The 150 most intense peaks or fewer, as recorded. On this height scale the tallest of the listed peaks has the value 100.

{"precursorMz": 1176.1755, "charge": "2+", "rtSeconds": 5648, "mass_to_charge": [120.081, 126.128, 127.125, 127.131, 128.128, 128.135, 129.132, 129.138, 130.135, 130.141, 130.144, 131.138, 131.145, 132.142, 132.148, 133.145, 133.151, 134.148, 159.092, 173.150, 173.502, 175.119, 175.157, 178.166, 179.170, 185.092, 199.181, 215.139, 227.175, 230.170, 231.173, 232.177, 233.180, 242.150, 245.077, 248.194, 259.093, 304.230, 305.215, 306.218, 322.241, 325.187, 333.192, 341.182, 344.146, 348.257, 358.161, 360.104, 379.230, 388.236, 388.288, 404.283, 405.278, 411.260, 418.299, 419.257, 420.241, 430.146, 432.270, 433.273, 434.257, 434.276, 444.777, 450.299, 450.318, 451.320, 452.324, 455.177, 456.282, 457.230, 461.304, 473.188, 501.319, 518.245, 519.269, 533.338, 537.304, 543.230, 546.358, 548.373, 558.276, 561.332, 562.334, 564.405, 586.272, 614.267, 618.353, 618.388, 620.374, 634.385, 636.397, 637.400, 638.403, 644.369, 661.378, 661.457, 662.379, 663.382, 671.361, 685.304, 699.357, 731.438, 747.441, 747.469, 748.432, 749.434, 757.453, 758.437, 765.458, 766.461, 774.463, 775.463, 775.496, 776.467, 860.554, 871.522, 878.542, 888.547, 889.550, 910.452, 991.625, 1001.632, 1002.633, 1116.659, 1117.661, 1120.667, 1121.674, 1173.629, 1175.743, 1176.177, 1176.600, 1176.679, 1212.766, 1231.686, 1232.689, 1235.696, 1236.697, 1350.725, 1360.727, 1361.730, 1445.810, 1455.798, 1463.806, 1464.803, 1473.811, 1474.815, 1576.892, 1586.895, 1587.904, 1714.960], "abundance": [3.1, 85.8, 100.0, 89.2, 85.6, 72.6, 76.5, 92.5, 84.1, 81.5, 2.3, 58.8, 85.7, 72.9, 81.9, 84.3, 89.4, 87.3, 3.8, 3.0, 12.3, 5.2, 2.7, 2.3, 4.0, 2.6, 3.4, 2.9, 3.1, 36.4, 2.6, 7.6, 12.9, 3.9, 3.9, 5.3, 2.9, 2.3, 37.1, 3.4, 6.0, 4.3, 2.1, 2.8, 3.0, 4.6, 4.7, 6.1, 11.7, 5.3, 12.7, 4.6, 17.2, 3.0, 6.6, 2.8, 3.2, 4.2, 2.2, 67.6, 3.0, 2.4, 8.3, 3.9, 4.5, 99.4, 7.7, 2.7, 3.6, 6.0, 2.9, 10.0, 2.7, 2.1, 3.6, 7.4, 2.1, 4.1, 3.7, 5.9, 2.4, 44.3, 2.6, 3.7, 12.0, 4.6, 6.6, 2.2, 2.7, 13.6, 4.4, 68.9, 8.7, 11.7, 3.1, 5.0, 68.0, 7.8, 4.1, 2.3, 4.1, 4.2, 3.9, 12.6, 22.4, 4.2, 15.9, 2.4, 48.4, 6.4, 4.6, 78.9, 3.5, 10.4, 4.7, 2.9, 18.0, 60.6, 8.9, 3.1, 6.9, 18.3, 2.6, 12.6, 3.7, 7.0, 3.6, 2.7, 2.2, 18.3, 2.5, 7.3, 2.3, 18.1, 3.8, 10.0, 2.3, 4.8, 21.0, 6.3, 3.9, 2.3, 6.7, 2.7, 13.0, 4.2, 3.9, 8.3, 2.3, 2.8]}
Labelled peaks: y1 +K(+304.21) (451.320) | y2 +W (637.400) | y3 +Q (765.458) | y4 +I (878.542) | y5 +L (991.625) | y6 +E (1120.667) | y7 +D (1235.696) | y7^2 (618.353) | y8 +D (1350.725) | y9 +L (1463.806) | y10 +I (1576.892) | b1 +(+304.21)-Q (433.273) | b2 +Q (561.332) | b3 +T (662.379) | b4 +I (775.463) | b5 +I (888.547) | b6 +L (1001.632) | b7 +D (1116.659) | b8 +D (1231.686) | b9 +E (1360.727) | b10 +L (1473.811) | b11 +I (1586.895) | b12 +Q (1714.960) | y2-NH3 (620.374) | y3-NH3 (748.432) | b3-H2O (644.369) | b4-H2O (757.453) | b4-NH3 (758.437) | b5-NH3 (871.522) | b10-H2O (1455.798) | a1 (405.278) | a2 (533.338) | a3 (634.385) | a4 (747.469) | a5 (860.554) | a10 (1445.810) | p^2 (1176.177) | internal-II-CO (199.181) | internal-TI (215.139) | internal-II (227.175) | internal-IQ (242.150) | internal-DE (245.077) | internal-LDD (344.146) | internal-DEL (358.161) | internal-DDE (360.104) | internal-QTII (456.282) | internal-ILDD (457.230) | internal-LDDE (473.188) | immonium W (159.092) | intact tag (305.215) | reporter ion (126.128) | reporter ion (127.125) | reporter ion (127.131) | reporter ion (128.128) | reporter ion (128.135) | reporter ion (129.132) | reporter ion (129.138) | reporter ion (130.135) | reporter ion (130.141) | reporter ion (130.144) | reporter ion (131.138) | reporter ion (131.145) | reporter ion (132.142) | reporter ion (132.148) | reporter ion (133.145) | reporter ion (133.151) | reporter ion (134.148) | intact tag isotope (306.218) | b1 isotope (434.276) | y1 isotope (452.324) | b2 isotope (562.334) | y2 isotope (638.403) | b3 isotope (663.382) | y3-NH3 isotope (749.434) | y3 isotope (766.461) | b4 isotope (776.467) | b5 isotope (889.550) | b6 isotope (1002.633) | b7 isotope (1117.661) | y6 isotope (1121.674) | p^2 isotope (1176.679) | b8 isotope (1232.689) | y7 isotope (1236.697) | b9 isotope (1361.730) | y9 isotope (1464.803) | b10 isotope (1474.815) | b11 isotope (1587.904)
Top candidate: (+304.21)-QQTIILDDELIQWK(+304.21) (0.99)
Chemical formula: C95[13C]14H177N21[15N]4O31; Monoisotopic mass: 2350.3393 Da; Error: -1.2 ppm; Intensity explained: 88%; Backbone bonds with an ion: 13 of 13; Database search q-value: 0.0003; Order taken from the database: none

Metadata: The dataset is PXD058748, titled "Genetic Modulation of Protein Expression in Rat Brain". Species: Rattus norvegicus. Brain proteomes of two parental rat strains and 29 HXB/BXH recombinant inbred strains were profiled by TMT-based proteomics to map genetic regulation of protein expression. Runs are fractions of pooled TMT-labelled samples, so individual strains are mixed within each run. Recorded for this sample: material: whole brain. Proteins were cut into peptides with trypsin. Setup: Orbitrap Fusion, HCD.